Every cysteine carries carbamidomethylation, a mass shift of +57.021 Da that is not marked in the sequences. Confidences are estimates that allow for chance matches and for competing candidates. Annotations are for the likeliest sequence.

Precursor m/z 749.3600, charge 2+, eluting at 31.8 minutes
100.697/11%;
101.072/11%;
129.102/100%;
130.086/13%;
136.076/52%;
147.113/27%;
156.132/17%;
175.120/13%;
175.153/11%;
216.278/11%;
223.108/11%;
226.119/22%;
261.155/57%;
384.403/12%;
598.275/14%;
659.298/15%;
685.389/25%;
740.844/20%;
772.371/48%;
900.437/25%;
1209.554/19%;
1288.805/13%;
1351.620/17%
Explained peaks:
147.113  y1
261.155  y2
598.275  y5
659.298  b5
772.371  b6
900.437  b7
1351.620  b11
129.102  y1-H2O
130.086  y1-NH3
740.844  prec-NH3^2+
101.072  Imm-Q
136.076  Imm-Y
Proposed peptide: NCRDLLQSSYNK (probable)
PTMs: only the fixed ones
Elemental formula: C61H100N20O22S
Mass error: +0.8 ppm
Intensity explained: 71%
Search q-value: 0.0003
Organism: Homo sapiens
Measured neutral mass: 1496.705 Da
Stretches of unproven order: N1-L5, S8-Y10

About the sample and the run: Derived from Homo sapiens. Sample conditions: run type: fraction series; material: kidney cortex biopsy, pooled; fraction: gel slice 15. Enzyme: trypsin. Which instrument? Q Exactive HF.